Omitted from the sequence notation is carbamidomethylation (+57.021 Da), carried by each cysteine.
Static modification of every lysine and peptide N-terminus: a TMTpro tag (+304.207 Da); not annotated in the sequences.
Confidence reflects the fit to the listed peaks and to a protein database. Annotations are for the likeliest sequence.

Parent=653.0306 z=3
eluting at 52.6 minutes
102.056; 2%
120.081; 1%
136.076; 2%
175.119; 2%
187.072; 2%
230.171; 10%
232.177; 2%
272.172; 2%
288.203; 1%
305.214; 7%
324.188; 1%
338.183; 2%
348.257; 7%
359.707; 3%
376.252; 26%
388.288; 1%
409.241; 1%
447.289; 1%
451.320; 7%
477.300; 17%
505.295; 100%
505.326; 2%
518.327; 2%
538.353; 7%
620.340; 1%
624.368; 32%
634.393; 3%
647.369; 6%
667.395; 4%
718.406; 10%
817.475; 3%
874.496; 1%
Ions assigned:
451.320 → y1 +K
538.353 → y2 +S
667.395 → y3 +E
620.340 → y9^2
376.252 → b1 +A
447.289 → b2 +A
518.327 → b3 +A
647.369 → b4 +E
718.406 → b5 +A
817.475 → b6 +V
874.496 → b7 +G
348.257 → a1
102.056 → imm. E
305.214 → whole tag
Sequence: AAAEAVGESSLESK, probability 0.99
Molecular formula: C71[13C]14H143N17[15N]4O30; Error: +2.0 ppm; Share of listed intensity explained: 31%; Bond coverage: 10 of 13; Observed mass: 1956.070 Da; Order taken from the database: E8-L11

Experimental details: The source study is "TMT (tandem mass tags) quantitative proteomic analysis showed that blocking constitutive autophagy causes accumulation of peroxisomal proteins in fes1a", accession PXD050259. Species: Arabidopsis thaliana. Recorded for this sample: material: seedlings; medium: MS solid medium. The peptides result from digestion with trypsin. Mass spectrometer Q Exactive HF, fragmentation HCD.